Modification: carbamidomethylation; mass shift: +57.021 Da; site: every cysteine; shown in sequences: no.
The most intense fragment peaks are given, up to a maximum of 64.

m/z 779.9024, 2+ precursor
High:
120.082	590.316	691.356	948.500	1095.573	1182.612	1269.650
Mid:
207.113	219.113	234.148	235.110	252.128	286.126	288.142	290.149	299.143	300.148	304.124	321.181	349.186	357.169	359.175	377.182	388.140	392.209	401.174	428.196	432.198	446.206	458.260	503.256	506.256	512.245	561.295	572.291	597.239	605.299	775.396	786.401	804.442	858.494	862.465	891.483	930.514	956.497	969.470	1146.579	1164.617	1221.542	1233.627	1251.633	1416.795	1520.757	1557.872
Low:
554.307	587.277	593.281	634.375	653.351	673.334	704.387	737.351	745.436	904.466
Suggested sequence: AAFSSFGSITPTASSK, confident, 99%
Elemental formula: C69H107N17O24
Theoretical neutral mass: 1557.7675 Da
Precursor error: +14.6 ppm
Intensity explained: 67%
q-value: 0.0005
Stretches of unproven order: A1-F3, P11-T12, S15-K16
Matched peaks:
120.08 imm. F
207.11 internal-FS-28
219.11 internal-AF
234.15 y2
235.11 internal-FS
290.15 b3
321.18 y3
349.19 a4
359.18 b4-18
377.18 b4
392.21 y4
446.21 b5-18
590.32 y6
593.28 b6-18
691.36 y7
804.44 y8
891.48 y9
948.50 y10
969.47 b10
1095.57 y11
1182.61 y12
1251.63 y13-18
1269.65 y13

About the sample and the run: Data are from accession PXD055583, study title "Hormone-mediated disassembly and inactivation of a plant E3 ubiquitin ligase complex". Organism: Arabidopsis thaliana. The sample was digested using trypsin. Instrument for these spectra: TripleTOF 5600.